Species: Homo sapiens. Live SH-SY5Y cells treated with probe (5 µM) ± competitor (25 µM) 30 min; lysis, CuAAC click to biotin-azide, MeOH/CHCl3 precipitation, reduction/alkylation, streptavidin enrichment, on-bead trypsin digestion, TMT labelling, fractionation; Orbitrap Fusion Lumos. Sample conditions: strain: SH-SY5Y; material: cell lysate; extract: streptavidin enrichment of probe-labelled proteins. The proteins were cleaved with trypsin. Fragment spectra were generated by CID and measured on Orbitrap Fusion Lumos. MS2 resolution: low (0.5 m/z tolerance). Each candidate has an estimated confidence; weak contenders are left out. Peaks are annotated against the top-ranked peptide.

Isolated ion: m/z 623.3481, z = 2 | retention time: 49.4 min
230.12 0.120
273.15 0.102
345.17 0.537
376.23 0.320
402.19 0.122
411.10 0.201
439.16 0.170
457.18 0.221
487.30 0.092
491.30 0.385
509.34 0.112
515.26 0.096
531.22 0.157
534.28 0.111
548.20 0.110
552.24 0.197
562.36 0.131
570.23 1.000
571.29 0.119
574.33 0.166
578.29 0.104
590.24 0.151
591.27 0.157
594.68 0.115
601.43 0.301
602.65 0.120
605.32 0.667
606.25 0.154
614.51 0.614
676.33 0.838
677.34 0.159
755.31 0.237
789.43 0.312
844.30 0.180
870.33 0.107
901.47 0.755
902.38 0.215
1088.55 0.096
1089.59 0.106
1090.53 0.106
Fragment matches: 376.23 [y1 +K[TMT6plex]]; 491.30 [y2 +D]; 562.36 [y3 +A]; 676.33 [y5 +GG]; 789.43 [y6 +I]; 509.34 [y8++ +EV]; 457.18 [b4]; 570.23 [b5 +I]; 755.31 [b8 +GGA]; 870.33 [b9 +D]; 439.16 [b4-H2O]; 552.24 [b5-H2O]; 614.51 [p-H2O++]; 571.29 [b5 iso1]; 677.34 [y5 iso1]
Best hit: EVEVIGGADK[TMT6plex]
ID confidence: 99%
Calculated monoisotopic mass: 1244.6815 Da; Matched intensity: 49%; Bond coverage: 6 of 9; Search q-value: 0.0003; Species: Homo sapiens; Neutral mass: 1244.682 Da